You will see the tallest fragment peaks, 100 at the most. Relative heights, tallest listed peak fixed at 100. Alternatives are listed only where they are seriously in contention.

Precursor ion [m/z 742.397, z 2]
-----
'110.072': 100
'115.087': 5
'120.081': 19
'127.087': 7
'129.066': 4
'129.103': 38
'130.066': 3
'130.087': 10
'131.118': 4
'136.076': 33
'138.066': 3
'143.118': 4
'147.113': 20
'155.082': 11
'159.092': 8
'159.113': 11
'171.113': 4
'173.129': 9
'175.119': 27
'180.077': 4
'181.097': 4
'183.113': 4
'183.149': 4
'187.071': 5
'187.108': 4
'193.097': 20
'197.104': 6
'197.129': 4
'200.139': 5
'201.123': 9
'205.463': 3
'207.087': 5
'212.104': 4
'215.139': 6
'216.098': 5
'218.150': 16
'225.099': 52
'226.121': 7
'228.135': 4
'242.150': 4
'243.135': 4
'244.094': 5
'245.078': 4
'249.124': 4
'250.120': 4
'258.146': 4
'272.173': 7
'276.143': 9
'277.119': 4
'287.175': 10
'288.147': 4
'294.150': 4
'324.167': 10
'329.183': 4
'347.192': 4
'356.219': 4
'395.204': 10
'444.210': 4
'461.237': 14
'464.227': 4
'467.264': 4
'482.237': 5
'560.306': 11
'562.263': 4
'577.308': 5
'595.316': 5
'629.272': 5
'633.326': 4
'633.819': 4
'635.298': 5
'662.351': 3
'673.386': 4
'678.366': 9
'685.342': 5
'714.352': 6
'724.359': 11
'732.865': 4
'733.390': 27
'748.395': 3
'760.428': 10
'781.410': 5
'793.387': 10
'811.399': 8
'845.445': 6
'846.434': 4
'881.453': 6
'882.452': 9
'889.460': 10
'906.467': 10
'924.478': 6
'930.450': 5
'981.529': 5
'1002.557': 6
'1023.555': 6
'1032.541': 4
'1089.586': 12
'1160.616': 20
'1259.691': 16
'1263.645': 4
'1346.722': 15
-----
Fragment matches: 110.072 [immonium H]; 225.099 [b2]; 129.103 [y1-H2O]; 733.390 [precursor-H2O 2+]; 147.113 [y1]; 1160.616 [y11]; 218.150 [y2]; 1259.691 [y12]; 1346.722 [y13]; 461.237 [y4]; 1089.586 [y10]; 560.306 [y5]; 159.113 [SV-CO internal]; 724.359 [b7]; 889.460 [y8]; 793.387 [b8-H2O]; 324.167 [b3]; 130.087 [y1-NH3]; 906.467 [b9-H2O]; 395.204 [b4]; 760.428 [y7]; 201.123 [y2-NH3]; 811.399 [b8]; 1023.555 [b10]; 215.139 [LE-CO internal]; 1002.557 [y9]; 924.478 [b9]; 197.104 [a2]; 200.139 [y2-H2O]; 244.094 [NE internal]; 207.087 [b2-H2O]; 577.308 [b6-H2O]; 595.316 [b6]; 216.098 [NE-CO internal]; 482.237 [b5]; 347.192 [y3]; 187.108 [SV internal]; 329.183 [y3-H2O]; 673.386 [y6]; 464.227 [b5-H2O]; 143.118 [VA-CO internal]; 258.146 [SVA internal]; 243.135 [LE internal]; 633.819 [b12 2+]; 171.113 [VA internal]; 444.210 [y4-NH3]
Possible sequences: {"HSVASLESIVNEAK": "99%"}
Mods: none; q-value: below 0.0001; Protein: Lysine-specific demethylase 5A (KDM5A, P29375); Position in protein: 969-982; Species: Homo sapiens; Observed mass: 1482.779 Da; Order not fixed by the main ion series: none

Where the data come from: Sample organism: Homo sapiens. Whole-cell lysates of DIPG cells immunoprecipitated with anti-Flag affinity gel, eluates run on SDS-PAGE, Coomassie-stained bands excised, in-gel digested and analysed by LC-MS/MS on a Q Exactive HF; database search against human UniProt at 1% FDR. Sample conditions: material: anti-Flag immunoprecipitate from whole-cell lysate; extract: Flag affinity pull-down, SDS-PAGE gel bands. For digestion, trypsin was used. Precursors were fragmented using HCD; instrument: Q Exactive HF.